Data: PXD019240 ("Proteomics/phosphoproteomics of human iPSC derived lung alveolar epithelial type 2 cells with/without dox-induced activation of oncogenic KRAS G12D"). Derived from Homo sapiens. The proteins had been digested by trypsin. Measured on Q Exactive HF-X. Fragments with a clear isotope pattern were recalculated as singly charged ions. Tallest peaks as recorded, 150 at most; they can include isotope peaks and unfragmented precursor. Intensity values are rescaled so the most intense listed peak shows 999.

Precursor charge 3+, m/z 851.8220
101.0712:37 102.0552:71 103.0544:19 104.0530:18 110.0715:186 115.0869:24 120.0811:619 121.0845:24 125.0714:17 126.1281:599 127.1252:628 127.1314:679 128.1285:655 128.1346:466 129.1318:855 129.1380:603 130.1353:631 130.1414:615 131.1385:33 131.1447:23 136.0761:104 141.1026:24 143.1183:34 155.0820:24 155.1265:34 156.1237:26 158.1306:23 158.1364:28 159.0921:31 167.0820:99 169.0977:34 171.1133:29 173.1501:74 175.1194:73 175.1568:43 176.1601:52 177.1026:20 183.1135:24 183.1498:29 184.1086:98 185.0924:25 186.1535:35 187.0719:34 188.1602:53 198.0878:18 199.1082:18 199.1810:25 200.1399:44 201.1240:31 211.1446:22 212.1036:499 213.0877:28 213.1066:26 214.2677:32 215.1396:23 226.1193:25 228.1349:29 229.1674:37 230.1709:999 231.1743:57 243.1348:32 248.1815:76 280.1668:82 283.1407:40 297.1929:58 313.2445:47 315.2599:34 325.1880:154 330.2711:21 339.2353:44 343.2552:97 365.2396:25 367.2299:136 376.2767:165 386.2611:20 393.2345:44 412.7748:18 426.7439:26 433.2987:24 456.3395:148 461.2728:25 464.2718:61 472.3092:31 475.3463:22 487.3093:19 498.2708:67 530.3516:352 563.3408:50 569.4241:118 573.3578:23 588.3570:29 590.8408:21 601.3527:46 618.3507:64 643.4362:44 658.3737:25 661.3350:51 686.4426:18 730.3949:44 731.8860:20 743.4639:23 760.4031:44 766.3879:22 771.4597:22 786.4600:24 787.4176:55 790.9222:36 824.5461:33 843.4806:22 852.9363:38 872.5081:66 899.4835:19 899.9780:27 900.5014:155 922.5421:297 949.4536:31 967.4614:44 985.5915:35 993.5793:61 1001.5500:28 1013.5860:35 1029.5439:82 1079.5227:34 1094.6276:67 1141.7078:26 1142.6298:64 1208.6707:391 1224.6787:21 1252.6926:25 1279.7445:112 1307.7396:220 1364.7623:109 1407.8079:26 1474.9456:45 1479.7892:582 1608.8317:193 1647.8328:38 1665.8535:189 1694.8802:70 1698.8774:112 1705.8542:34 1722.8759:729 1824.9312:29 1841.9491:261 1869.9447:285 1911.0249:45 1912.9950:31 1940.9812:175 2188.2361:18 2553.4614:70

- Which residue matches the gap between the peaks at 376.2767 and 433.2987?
  The observed gap, 57.0220, agrees with the residue mass of glycine (G), 57.0215.

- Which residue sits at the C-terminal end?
  Lysine, K.

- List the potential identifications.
  * (+229.16)-HMYVFGDFK(+229.16)DVLIPGK(+229.16) - confident, 99%

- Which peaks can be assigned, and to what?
  immonium M at 104.0530, immonium H at 110.0715, immonium F at 120.0811, immonium F M+1 at 121.0845, reporter ion at 126.1281, reporter ion at 127.1252, reporter ion at 127.1314, reporter ion at 128.1285, reporter ion at 128.1346, reporter ion at 129.1318, reporter ion at 129.1380, reporter ion at 130.1353, reporter ion at 130.1414, reporter ion at 131.1385, reporter ion at 131.1447, immonium Y at 136.0761, whole tag at 230.1709, whole tag M+1 at 231.1743, a1 at 339.2353, b1 at 367.2299, y1 at 376.2767, y2 at 433.2987, b2 at 498.2708, y3 at 530.3516, y4 at 643.4362, b3 at 661.3350, b4 at 760.4031, b11++ at 899.4835, b11++ M+1 at 899.9780, b7 at 1079.5227, y9 at 1474.9456, b10 at 1698.8774, b12 at 1911.0249, prec at 2553.4614

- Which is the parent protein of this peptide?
  Endoplasmic reticulum resident protein 44 (ERP44, Q9BS26), residues 328 to 343.